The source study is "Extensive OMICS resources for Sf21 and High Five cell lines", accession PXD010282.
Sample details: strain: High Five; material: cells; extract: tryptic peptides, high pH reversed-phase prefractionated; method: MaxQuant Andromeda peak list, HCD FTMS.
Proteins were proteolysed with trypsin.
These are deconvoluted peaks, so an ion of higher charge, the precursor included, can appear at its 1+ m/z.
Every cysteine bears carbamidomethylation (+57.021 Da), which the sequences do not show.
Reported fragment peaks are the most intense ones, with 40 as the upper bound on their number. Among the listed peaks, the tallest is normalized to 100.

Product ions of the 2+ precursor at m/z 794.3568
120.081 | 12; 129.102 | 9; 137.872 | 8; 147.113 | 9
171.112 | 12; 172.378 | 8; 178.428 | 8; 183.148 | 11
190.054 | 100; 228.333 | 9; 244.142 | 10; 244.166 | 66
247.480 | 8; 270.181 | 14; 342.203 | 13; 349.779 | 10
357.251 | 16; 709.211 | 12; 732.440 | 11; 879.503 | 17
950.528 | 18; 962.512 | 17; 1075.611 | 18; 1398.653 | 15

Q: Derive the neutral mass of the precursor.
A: Using (m/z − 1.00728) × 2, the mass is 1586.699 Da.

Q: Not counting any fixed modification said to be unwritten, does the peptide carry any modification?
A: Yes, report acetylation on the N-terminus and oxidation on M1.

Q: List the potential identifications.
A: [Acetyl]-M[Oxidation]MDSDAFFVELPK [very likely]; else [Acetyl]-MM[Oxidation]DSDAFFVELPK [long shot]
The site of the modification is ambiguous.

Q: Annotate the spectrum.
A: b1 190.05 | y2 244.17 | y8 950.53 | y7 879.50 | y3 357.25 | y12 1398.65 | int(VEL) 342.20 | Imm-F 120.08 | b6 709.21 | y6 732.44 | y1 147.11 | y1-H2O 129.10

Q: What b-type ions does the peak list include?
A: b1 and b6.

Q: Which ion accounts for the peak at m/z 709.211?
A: m/z 709.211 = b6; the first 6 residues (MMDSDA), charge 1+.

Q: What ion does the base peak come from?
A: That's b1 at m/z 190.054, in other words the first residue (M), charge 1+.

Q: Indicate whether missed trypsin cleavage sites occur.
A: Missed cleavages: none.